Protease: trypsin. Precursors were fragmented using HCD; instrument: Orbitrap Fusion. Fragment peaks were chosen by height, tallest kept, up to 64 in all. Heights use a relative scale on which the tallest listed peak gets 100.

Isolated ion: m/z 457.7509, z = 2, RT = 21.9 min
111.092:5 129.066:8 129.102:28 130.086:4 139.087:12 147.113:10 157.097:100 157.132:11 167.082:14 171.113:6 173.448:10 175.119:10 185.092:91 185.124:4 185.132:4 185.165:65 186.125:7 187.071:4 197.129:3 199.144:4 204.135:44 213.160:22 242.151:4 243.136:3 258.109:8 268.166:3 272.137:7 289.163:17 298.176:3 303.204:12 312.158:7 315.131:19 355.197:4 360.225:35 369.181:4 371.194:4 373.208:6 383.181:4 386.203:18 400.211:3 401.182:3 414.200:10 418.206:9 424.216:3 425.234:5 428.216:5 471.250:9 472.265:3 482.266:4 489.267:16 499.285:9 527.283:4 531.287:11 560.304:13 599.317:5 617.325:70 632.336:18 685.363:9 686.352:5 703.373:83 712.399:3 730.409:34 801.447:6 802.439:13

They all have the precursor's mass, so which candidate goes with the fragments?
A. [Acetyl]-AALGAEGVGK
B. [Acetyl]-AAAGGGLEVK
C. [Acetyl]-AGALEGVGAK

A; [Acetyl]-AALGAEGVGK.

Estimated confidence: 85%
Interpreted peaks: 147.113 [y1] | 204.135 [y2] | 303.204 [y3] | 360.225 [y4] | 489.267 [y5] | 560.304 [y6] | 617.325 [y7] | 730.409 [y8] | 801.447 [y9] | 185.092 [b2] | 298.176 [b3] | 355.197 [b4] | 129.102 [y1-H2O] | 130.086 [y1-NH3] | 186.125 [y2-H2O] | 599.317 [y7-H2O] | 712.399 [y8-H2O] | 167.082 [b2-H2O] | 157.097 [a2] | 129.066 [int(GA)] | 171.113 [int(LG)] | 187.071 [int(EG)] | 242.151 [int(ALG)] | 258.109 [int(GAE)] | 315.131 [int(GAEG)] | 371.194 [int(LGAE)]